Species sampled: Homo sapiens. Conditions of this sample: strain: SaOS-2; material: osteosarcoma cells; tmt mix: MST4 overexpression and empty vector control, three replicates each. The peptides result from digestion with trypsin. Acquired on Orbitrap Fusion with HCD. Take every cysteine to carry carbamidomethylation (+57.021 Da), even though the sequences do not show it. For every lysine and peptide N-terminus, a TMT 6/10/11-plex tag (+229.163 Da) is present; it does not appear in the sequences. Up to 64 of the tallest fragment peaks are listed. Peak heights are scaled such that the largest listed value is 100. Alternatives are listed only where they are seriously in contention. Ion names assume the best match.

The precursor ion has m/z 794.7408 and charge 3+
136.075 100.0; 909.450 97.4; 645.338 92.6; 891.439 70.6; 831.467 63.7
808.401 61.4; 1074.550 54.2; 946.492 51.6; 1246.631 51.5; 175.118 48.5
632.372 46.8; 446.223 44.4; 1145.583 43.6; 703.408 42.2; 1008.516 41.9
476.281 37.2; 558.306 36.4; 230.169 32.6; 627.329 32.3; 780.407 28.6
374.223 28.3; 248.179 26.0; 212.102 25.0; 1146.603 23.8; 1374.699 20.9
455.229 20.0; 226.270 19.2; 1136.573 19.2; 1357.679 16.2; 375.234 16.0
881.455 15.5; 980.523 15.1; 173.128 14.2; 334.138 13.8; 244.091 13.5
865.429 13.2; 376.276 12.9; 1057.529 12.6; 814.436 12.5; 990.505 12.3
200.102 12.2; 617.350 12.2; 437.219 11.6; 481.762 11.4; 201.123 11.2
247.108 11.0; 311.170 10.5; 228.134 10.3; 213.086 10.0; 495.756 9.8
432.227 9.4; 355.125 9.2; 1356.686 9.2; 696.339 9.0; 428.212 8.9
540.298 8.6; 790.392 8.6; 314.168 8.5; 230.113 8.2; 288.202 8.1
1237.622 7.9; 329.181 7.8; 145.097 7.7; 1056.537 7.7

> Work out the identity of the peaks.
175.118 -> y1 +R, 288.202 -> y2 +I, 375.234 -> y3 +S, 476.281 -> y4 +T, 632.372 -> y6 +GV, 703.408 -> y7 +A, 831.467 -> y8 +Q, 946.492 -> y9 +D, 1074.550 -> y10 +Q, 1145.583 -> y11 +A, 1246.631 -> y12 +T, 1374.699 -> y13 +Q, 374.223 -> b2 +GS, 558.306 -> b4 +PS, 645.338 -> b5 +S, 808.401 -> b6 +Y, 909.450 -> b7 +T, 1008.516 -> b8 +V, 1136.573 -> b9 +Q, 1237.622 -> b10 +T, 814.436 -> y8-NH3, 1056.537 -> y10-H2O, 1057.529 -> y10-NH3, 1356.686 -> y13-H2O, 540.298 -> b4-H2O, 627.329 -> b5-H2O, 790.392 -> b6-H2O, 891.439 -> b7-H2O, 990.505 -> b8-H2O, 780.407 -> a6, 881.455 -> a7, 980.523 -> a8, 173.128 -> internal TV-CO, 200.102 -> internal AQ, 201.123 -> internal TV, 212.102 -> internal QT-H2O, 228.134 -> internal VQ, 230.113 -> internal QT, 244.091 -> internal QD, 311.170 -> internal TVQ-H2O, 329.181 -> internal TVQ, 136.075 -> immonium Y, 230.169 -> intact tag

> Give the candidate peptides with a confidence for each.
GSPSSYTVQTAQDQAGVTSIR
Assignment confidence: 0.99

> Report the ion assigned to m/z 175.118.
It is y1 at m/z 175.118: the last residue (R), charge 1+.